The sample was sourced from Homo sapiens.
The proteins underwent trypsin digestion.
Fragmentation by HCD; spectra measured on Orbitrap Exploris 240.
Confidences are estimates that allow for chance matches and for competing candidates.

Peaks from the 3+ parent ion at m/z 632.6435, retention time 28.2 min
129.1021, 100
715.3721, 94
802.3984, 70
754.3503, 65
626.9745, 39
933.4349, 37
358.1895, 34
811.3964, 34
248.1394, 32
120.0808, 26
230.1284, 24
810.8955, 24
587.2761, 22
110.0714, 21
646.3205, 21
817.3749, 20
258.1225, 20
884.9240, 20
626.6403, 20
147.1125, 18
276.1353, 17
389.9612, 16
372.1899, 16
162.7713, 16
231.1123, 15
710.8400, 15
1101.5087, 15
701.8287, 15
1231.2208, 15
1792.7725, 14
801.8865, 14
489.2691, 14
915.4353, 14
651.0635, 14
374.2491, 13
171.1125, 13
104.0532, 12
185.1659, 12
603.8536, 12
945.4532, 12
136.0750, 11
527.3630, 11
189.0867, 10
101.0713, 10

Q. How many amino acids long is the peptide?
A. Its length is 16 residues.

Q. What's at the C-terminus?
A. Lysine, symbol K.

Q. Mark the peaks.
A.
- 147.1125: y1
- 374.2491: y3
- 489.2691: y4
- 715.3721: y6
- 358.1895: y6^2+
- 802.3984: y7
- 933.4349: y8
- 646.3205: y11^2+
- 710.8400: y12^2+
- 754.3503: y13^2+
- 810.8955: y14^2+
- 276.1353: b2
- 129.1021: y1-H2O
- 915.4353: y8-H2O
- 701.8287: y12-H2O^2+
- 801.8865: y14-H2O^2+
- 258.1225: b2-H2O
- 372.1899: b3-NH3
- 587.2761: b5-H2O
- 817.3749: b7-H2O
- 945.4532: b8-H2O
- 101.0713: a1
- 248.1394: a2
- 626.6403: p-H2O^3+
- 626.9745: p-NH3^3+
- 104.0532: M immonium
- 120.0808: F immonium
- 811.3964: y14^2+ 13C

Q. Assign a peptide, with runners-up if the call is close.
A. QFLSETEKMSPEDRAK
Posterior probability: 99%
Also possible: none